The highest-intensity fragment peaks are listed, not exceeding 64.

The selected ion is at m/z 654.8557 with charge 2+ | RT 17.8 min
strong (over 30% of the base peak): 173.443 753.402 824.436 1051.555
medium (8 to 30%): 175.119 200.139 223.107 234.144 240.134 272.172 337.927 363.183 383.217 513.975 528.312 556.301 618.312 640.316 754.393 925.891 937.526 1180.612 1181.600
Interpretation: KENIAIQEAHR, 99%
PTMs: none; Calculated monoisotopic mass: 1307.6946 Da; Precursor error: +1.7 ppm; Explained intensity: 60%; Bonds covered: 8 of 10; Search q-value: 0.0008; Protein: Small ribosomal subunit protein uS2 (rpsB, Q185S8); Protein positions: 168-178; Precursor neutral mass: 1307.697 Da; Order not shown by the fragments: Q7-E8, A9-H10
Annotated peaks:
- y1, 175.12
- y3, 383.22
- y5, 640.32
- y6, 753.40
- y7, 824.44
- y8, 937.53
- y9, 1051.56
- y10, 1180.61
- b5, 556.30
- b2-H2O, 240.13
- a5, 528.31

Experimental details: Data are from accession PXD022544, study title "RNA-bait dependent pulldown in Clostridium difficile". Species sampled: Clostridioides difficile 630. Recorded for this sample: strain: 630; material: cell lysate; extract: RNA-bait pull-down eluate (streptavidin beads). Peptides were produced with trypsin as the protease. Acquired on Orbitrap Fusion with HCD.